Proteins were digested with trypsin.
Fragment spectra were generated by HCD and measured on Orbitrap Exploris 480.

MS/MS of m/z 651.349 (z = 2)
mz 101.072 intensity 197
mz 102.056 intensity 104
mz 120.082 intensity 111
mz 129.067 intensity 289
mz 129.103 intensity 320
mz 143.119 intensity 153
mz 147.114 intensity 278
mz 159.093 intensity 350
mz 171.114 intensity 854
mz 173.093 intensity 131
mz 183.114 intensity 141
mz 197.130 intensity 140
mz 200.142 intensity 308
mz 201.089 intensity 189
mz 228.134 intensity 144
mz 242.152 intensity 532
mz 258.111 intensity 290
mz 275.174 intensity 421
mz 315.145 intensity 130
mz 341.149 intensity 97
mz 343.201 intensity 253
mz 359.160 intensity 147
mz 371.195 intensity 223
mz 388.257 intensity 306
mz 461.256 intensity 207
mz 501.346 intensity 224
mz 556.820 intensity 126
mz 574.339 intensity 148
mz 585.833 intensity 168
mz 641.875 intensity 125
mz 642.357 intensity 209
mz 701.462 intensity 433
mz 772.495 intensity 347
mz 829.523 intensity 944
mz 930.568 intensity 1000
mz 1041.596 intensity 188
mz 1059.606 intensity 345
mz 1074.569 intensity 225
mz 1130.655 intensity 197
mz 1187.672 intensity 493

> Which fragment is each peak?
147.114 [y1], 275.174 [y2], 461.256 [y3], 574.339 [y4], 1074.569 [y7], 228.134 [b2], 129.103 [y1-H2O], 101.072 [a1], 200.142 [a2], 159.093 [immonium W]

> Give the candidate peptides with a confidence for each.
QVWQWLWQK (99%)
Further peaks fit a co-eluting peptide: IGAETGASILLGAK, 2+, precursor 650.88. Ions: 171.114 [b2], 242.152 [b3], 371.195 [b4], 388.257 [y4], 501.346 [y5], 701.462 [y7], 772.495 [y8], 829.523 [y9], 930.568 [y10], 1059.606 [y11], 1130.655 [y12], 1187.672 [y13]